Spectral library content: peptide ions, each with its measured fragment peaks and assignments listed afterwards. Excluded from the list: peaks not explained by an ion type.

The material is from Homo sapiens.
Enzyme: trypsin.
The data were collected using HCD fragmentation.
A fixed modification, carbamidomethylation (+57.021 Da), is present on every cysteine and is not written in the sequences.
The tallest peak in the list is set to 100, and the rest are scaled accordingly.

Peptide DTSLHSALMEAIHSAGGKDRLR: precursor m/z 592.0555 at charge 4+
286.103 12 b3-H2O
304.113 12 b3
366.203 49 y10^3
403.897 10 y11^3
427.574 11 y12^3
436.754 8 y8^2
480.271 44 y9^2
514.271 59 y14^3
538.038 13 y20^4
548.803 93 y10^2
551.967 9 y15^3
563.302 54 y21^4
575.643 10 y16^3
587.555 92 precursor-H2O^4
587.803 93 precursor-NH3^4
588.053 100 precursor-NH3^4 isotope
604.658 22 y17^3
605.336 34 y11^2
640.861 29 y12^2
650.341 75 y18^3
705.382 35 y13^2
717.047 25 y20^3
825.414 23 b8
Certainty: 99%

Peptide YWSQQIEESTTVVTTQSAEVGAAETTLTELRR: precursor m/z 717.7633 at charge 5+
101.071 10 immonium Q
102.055 16 immonium E
129.102 9 internal-VG-CO
136.076 13 immonium Y
157.097 4 internal-VG
159.077 5 internal-SA
159.092 7 immonium W
173.129 16 internal-TV-CO
175.120 9 y1
183.113 6 internal-TV-H2O
185.092 8 internal-TT-H2O
201.087 6 internal-AE
201.123 17 internal-TV
203.103 5 internal-TT
216.098 6 internal-SQ
230.114 8 internal-TQ
243.133 4 internal-IE
259.093 7 internal-EE
322.155 11 a2
344.158 4 internal-SQQ
350.150 19 b2
495.291 6 y8^2
559.812 5 y9^2
565.240 4 b4
595.333 15 y10^2
630.849 16 y11^2
659.364 100 y12^2
693.298 18 b5
708.896 54 y13^2
764.410 5 y14-H2O^2
764.909 5 y14-NH3^2
773.416 47 y14^2
789.362 4 b6-NH3
806.384 15 b6
808.934 30 y15^2
843.443 6 y16-H2O^2
852.450 55 y16^2
907.966 10 y17-NH3^2
916.480 18 y17^2
935.424 6 b7
967.004 18 y18^2
1017.528 26 y19^2
1058.548 4 y20-NH3^2
1064.471 6 b8
1067.063 13 y20^2
Certainty: 99%

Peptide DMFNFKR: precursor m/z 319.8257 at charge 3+
104.053 11 immonium M
112.087 2 immonium R-NH3
120.081 100 immonium F
158.092 1 y1-NH3
175.119 23 y1
219.080 22 a2
225.644 3 y3^2
234.124 4 internal-FN-CO
247.075 1 b2
262.119 8 internal-FN
274.154 5 y4-NH3^2
276.171 1 internal-FK
282.666 15 y4^2
286.187 3 y2-NH3
303.214 11 y2
347.687 4 y5-NH3^2
356.200 36 y5^2
421.721 3 y6^2
433.255 2 y3-NH3
450.282 32 y3
547.299 14 y4-NH3
564.325 37 y4
711.393 8 y5
Certainty: 99%

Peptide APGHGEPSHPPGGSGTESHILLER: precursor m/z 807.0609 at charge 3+
110.071 2 immonium H
141.102 2 a2
169.096 2 b2
175.119 3 y1
335.183 3 a4
363.176 10 b4
420.197 3 b5
435.694 6 b9^2
484.220 3 b10^2
530.331 3 y4
549.241 13 b6
643.414 3 y5
726.883 4 y14^2
732.026 13 y21^3
733.339 3 b8
751.030 18 y22^3
766.391 1 y15-H2O^2
775.400 100 y15^2
780.478 1 y6
783.382 16 y23^3
801.061 47 precursor-H2O^3
842.388 2 a9
852.375 6 b9-H2O
867.507 3 y7
870.383 41 b9
888.890 1 b19^2
935.973 18 y18^2
945.425 1 b20^2
1000.498 2 y19^2
1001.983 2 b21^2
1029.004 17 y20^2
1097.539 1 y21^2
1126.039 7 y22^2
1154.610 1 y10
1355.667 1 y13
1452.744 6 y14
1549.800 2 y15
Certainty: 99%